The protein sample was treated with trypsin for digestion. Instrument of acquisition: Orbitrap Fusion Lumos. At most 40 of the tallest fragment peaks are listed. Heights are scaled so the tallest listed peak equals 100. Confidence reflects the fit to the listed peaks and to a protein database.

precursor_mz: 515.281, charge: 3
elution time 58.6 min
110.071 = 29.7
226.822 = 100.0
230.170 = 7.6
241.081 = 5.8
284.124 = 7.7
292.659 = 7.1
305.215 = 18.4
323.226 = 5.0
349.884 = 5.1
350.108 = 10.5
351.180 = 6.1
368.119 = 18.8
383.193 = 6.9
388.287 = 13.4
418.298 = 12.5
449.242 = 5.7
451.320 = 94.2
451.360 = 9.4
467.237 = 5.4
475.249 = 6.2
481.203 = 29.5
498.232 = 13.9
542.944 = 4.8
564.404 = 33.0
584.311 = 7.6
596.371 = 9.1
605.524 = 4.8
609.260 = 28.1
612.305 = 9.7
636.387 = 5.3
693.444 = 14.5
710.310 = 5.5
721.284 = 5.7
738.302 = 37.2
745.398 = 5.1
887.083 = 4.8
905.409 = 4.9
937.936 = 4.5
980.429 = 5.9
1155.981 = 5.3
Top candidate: HDDLQELELK[TMTpro] (99%)
Modified residues: a TMTpro tag on K10
Elemental formula: C61[13C]7H111N15[15N]2O23
Monoisotopic mass: 1542.8214 Da
Intensity explained: 54%
Backbone bonds with an ion: 7 of 9
Peaks accounted for: 110.071: imm(H) | 305.215: cleaved tag | 350.108: b(3)-H2O | 368.119: b(3) | 451.320: y(1) | 481.203: b(4) | 564.404: y(2) | 609.260: b(5) | 693.444: y(3) | 710.310: a(6) | 721.284: b(6)-NH3 | 738.302: b(6) | 980.429: b(8)